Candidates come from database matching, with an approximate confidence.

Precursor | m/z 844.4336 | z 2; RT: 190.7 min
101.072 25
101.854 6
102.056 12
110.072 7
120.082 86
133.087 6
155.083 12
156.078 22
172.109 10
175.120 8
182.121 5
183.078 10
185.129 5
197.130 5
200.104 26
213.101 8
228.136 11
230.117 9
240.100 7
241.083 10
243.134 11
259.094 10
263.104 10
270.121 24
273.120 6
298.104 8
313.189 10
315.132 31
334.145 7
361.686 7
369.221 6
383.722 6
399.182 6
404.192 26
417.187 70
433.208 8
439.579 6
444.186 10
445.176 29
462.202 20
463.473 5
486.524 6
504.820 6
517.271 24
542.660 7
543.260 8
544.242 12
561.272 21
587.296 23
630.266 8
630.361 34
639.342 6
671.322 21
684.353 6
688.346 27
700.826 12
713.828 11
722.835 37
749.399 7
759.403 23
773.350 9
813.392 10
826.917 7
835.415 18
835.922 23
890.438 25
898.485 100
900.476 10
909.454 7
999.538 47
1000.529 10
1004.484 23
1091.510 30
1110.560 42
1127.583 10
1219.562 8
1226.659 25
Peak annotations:
898.49	y9
120.08	Imm-F
417.19	y4
999.54	y10
1110.56	y11-17
315.13	b3
445.18	b4-17
688.35	y7
200.10	b2
1226.66	y12
101.07	a1
270.12	y3
835.92	precursor-17^2
587.30	y6
156.08	y1
671.32	b6-18
561.27	b5
462.20	b4
835.42	precursor-18^2
544.24	b5-17
228.14	int VQ
1127.58	y11
172.11	a2
1000.53	b9
183.08	b2-17
263.10	int DF
444.19	b4-18
773.35	b7-17
230.12	int QT
298.10	b3-17
213.10	y2
543.26	b5-18
334.15	int ADF
110.07	Imm-H
399.18	y4-18
Call: QADFVQTPITGIFGGH, high
Molecular formula: C77H114N20O23; Calculated monoisotopic mass: 1686.8366 Da; Error: +9.5 ppm; Share of listed intensity explained: 63%; Source protein: Ubiquitin carboxyl-terminal hydrolase 10 (USP10, Q14694); Protein positions: 594-609; Neutral mass: 1686.853 Da

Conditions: The sample was taken from Homo sapiens. Which fragmentation method? HCD.